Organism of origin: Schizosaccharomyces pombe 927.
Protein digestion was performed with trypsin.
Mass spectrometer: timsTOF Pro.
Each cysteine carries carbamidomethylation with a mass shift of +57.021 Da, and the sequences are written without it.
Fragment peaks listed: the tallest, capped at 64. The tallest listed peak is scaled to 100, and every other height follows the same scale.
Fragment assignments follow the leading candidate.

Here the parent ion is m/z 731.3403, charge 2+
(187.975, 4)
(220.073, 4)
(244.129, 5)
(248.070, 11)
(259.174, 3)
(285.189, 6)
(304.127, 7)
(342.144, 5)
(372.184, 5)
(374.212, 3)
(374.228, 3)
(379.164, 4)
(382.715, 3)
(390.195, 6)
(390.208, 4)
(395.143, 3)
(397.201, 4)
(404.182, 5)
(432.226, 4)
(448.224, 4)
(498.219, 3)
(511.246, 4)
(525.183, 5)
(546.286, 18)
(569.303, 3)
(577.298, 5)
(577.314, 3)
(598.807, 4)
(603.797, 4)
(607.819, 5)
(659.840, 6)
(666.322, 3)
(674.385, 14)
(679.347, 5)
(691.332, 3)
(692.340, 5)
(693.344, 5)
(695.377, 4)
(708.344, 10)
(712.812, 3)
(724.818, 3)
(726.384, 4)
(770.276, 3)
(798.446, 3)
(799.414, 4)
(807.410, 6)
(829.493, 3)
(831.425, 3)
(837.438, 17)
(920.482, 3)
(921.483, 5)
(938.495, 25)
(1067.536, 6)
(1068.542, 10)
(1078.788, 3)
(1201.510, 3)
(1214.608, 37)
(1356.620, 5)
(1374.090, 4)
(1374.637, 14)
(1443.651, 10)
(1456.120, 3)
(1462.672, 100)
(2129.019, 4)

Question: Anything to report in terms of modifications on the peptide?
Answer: No, none.

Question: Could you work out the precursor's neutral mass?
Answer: 1460.666 Da. Working: subtract the proton mass 1.00728 from the m/z, then multiply by 2.

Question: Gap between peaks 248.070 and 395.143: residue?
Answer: A gap of 147.073 fits phenylalanine (F), residue mass 147.068.

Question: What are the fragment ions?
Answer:
y3+ +ENK 390.195
y5+ +GV 546.286
y6+ +K 674.385
y7+ +Y 837.438
y8+ +T 938.495
y9+ +E 1067.536
y10+ +F 1214.608
y11+ +C 1374.637
b2+ +SC 248.070
b3+ +F 395.143
b10+ 1201.510
y2-NH3+ 244.129
y3-H2O+ 372.184
y8-H2O+ 920.482
y8-NH3+ 921.483
y10-H2O++ 598.807
y11-H2O+ 1356.620
b6-H2O+ 770.276
a2+ 220.073
internal-KGV 285.189

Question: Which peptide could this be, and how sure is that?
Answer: SCFETYKGVENK
Estimated confidence: almost certain

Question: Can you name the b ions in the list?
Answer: b2, b3 and b10.

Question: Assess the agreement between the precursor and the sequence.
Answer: The theoretical value, m/z 731.3376, yields a relative error of +3.7 ppm.

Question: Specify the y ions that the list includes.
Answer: y3, y5, y6, y7, y8, y9, y10 and y11.

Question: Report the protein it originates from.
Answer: Probable electron transfer flavoprotein-ubiquinone oxidoreductase, mitochondrial (SPAC20G8.04c, P87111), residues 562 to 573.